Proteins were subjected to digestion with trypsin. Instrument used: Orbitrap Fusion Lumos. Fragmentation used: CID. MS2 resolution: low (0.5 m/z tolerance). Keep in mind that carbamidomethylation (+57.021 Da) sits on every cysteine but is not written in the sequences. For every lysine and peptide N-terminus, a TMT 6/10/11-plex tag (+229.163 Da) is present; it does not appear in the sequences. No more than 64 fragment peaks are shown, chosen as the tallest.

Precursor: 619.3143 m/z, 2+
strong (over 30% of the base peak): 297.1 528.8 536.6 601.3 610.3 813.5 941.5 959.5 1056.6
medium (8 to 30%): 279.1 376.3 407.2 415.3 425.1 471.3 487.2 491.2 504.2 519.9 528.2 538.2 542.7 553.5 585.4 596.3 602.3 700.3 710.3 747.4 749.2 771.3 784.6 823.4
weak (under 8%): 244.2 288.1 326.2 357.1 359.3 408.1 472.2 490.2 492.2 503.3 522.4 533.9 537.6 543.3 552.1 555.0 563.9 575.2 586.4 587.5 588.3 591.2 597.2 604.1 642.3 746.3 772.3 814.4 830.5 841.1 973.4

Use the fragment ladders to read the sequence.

At charge 2+, a precursor m/z of 619.3143 gives a neutral mass of 1236.614 Da.

Reading the y ions from the C-terminus, with water plus a proton (19.018) as the start:
y2 297.1: +278.1 = possibly D + Y, or F + M, or M + M(+15.99) (order not shown)
y3 425.1: +128.0 = Q
y4 538.2: +113.1 = L/I
y6 710.3: +172.1 = possibly A + T, or D + G (order not shown)
y7 823.4: +113.1 = L/I
Taking the last y ion from MH+ leaves 414.2 = possibly A + N, or G + Q, after taking off the terminal +229.16 (order not shown)

Beginning at a proton (1.007), read the b ions from the N-terminus:
b2 415.3: +414.3 = possibly A + N, or G + Q, after taking off the terminal +229.16 (order not shown)
b3 528.2: +112.9 = L/I
b4 585.4: +57.2 = G
b5 700.3: +114.9 = D
b6 813.5: +113.2 = L/I
b7 941.5: +128.0 = Q
b8 1056.6: +115.1 = D
Difference between MH+ less water and the last b ion: 163.0 = Y

These singly charged ions give only part of the sequence: <gap 414.3>LGDLQDY. L is written for L/I.

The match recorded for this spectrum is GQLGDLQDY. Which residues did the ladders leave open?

414.3 Da is (tmt)-GQ, whose residues add up to 414.243.
Total: 1236.619 Da calculated, 1236.614 Da from the precursor.

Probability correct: 0.99
Fragment matches: {"y2": 297.1, "y3": 425.1, "y4": 538.2, "y6": 710.3, "y7": 823.4, "b2": 415.3, "b3": 528.2, "b4": 585.4, "b5": 700.3, "b6": 813.5, "b7": 941.5, "b8": 1056.6, "y2-H2O": 279.1, "y3-H2O": 407.2, "parent-H2O²⁺": 610.3, "b6+i": 814.4}